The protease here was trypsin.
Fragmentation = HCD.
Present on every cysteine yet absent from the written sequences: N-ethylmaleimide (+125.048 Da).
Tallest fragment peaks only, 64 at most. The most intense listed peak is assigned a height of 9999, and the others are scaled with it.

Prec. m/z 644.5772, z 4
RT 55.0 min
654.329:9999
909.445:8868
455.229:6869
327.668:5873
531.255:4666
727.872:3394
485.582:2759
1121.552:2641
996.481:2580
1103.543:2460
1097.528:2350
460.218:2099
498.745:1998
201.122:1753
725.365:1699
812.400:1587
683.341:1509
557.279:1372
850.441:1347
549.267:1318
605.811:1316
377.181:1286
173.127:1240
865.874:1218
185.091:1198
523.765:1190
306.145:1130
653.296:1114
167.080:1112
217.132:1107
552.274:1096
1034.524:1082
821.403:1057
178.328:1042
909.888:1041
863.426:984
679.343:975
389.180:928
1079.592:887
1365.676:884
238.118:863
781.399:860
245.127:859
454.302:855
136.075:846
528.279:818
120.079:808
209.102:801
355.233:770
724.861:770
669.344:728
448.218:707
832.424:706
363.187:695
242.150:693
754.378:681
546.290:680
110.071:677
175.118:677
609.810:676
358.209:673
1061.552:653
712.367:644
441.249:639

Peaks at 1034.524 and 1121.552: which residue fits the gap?
Gap: 87.028 | Match: serine (S) | Residue mass: 87.032

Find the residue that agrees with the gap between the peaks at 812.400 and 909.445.
The gap is 97.045, which matches proline (P), residue mass 97.053.

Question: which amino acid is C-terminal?
Arginine [R].

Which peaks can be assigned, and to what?
110.071 imm. H
120.079 imm. F
167.080 int(SP-H2O)
173.127 a2
175.118 y1
185.091 int(SP)
201.122 b2
217.132 int(PF-CO)
245.127 int(PF)
327.668 y6²⁺
358.209 int(PFL)
363.187 y7²⁺
455.229 y9²⁺
485.582 y14³⁺
498.745 y10²⁺
546.290 int(PFLTS)
549.267 y11²⁺
552.274 b11-H2O²⁺
557.279 y5
605.811 y12²⁺
609.810 b12²⁺
654.329 y6
679.343 y13²⁺
683.341 b13²⁺
725.365 y7
727.872 y14²⁺
754.378 y22³⁺
781.399 b15-H2O²⁺
812.400 y8
821.403 y24³⁺
832.424 b8-H2O
850.441 b8
863.426 y17²⁺
909.445 y9
996.481 y10
1034.524 b10
1097.528 y11
1103.543 b11-H2O
1121.552 b11
1365.676 b13

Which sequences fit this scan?
  ISNPLHTSPSSPFLTSPSAPSASHR, probability 0.99

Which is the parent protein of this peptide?
Glutamyl-tRNA(Gln) amidotransferase subunit A, mitochondrial (FGENESH: predicted gene_2.644, A0A0K3C7D5, Rhodotorula toruloides), residues 414 to 438.

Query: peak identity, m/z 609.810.
That peak, m/z 609.810, is b12²⁺: the first 12 residues (ISNPLHTSPSSP), charge 2+.